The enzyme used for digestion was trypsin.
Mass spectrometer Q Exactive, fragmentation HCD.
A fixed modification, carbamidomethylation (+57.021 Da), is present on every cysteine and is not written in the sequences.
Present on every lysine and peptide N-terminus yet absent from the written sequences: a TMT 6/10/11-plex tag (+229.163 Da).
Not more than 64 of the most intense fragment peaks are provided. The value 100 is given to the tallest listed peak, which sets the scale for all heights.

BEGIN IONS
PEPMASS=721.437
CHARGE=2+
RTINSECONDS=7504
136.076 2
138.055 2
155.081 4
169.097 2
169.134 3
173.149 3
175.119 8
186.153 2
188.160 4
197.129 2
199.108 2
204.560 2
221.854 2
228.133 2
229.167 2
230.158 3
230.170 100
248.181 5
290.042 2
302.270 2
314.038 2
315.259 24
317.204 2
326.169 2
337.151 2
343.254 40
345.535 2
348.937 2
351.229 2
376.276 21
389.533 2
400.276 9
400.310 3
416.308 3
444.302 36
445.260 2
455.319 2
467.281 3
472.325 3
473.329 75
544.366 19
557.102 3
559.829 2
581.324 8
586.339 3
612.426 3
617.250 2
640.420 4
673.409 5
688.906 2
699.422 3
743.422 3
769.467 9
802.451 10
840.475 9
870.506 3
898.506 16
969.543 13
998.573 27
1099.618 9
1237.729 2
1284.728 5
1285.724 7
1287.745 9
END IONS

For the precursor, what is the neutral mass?
The value is 1440.859 Da, the product of (m/z − 1.00728) and 2.

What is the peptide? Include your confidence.
LTPVEEAPK, near certain

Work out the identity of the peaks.
int AP at 169.097; int PV-CO at 169.134; int PV at 197.129; int TP at 199.108; tag ion at 230.170; a1 at 315.259; int PVE at 326.169; b1 at 343.254; y1 at 376.276; a2 at 416.308; b2 at 444.302; y2-H2O at 455.319; y2 at 473.329; y3 at 544.366; a4 at 612.426; b4 at 640.420; y4 at 673.409; b5 at 769.467; y5 at 802.451; b6 at 898.506; b7 at 969.543; y7 at 998.573; y8 at 1099.618